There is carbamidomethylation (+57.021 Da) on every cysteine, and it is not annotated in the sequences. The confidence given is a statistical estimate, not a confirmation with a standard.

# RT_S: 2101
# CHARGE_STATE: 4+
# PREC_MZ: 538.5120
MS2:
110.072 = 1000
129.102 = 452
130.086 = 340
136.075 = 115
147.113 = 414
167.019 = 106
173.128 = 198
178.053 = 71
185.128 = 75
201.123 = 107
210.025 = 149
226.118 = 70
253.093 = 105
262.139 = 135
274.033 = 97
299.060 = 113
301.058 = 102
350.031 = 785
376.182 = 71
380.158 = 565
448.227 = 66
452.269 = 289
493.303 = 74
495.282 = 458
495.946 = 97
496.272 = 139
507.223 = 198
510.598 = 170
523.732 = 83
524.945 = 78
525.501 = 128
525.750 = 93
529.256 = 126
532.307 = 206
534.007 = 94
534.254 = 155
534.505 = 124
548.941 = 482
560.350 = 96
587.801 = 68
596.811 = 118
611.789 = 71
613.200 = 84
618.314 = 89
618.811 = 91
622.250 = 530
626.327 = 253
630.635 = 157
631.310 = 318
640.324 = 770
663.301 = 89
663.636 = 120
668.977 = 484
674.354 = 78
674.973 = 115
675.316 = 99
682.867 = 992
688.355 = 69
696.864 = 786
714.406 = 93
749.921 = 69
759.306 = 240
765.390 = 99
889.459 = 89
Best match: RYLSAQRESTSIHDMNDK [very likely]
Mods: none
Elemental formula: C88H143N29O32S
Explained intensity: 57%
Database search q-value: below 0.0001
Protein: Liprin-alpha-2 (PPFIA2, O75334)
Location: 346-363
Taxon: Homo sapiens
Measured neutral mass: 2150.019 Da
Order not shown by the fragments: R1-T10
Fragment matches: 110.072 imm. H, 696.864 b12(2+), 640.324 b11(2+), 380.158 y6(2+), 622.250 y5, 668.977 b17(3+), 548.941 b14(3+), 129.102 y1-18, 147.113 y1, 130.086 y1-17, 759.306 y6, 507.223 y4, 173.128 internal LS-28, 510.598 b13(3+), 630.635 b16(3+), 534.254 precursor-17(4+), 262.139 y2, 534.505 precursor-17(4+)+i, 596.811 b10(2+), 136.075 imm. Y, 201.123 internal LS, 253.093 internal HD, 765.390 b13(2+), 534.007 precursor-18(4+), 376.182 y3, 688.355 b12-17(2+), 587.801 b10-18(2+)

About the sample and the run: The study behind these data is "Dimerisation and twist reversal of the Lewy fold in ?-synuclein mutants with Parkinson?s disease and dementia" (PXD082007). The origin of the sample is Homo sapiens. Experimental condition: material: brain; extract: sarkosyl-insoluble fraction; clinical group: Parkinson's disease; method: label-free LC-MS/MS, Q Exactive Plus. Proteins were proteolysed with trypsin. Fragmented using HCD.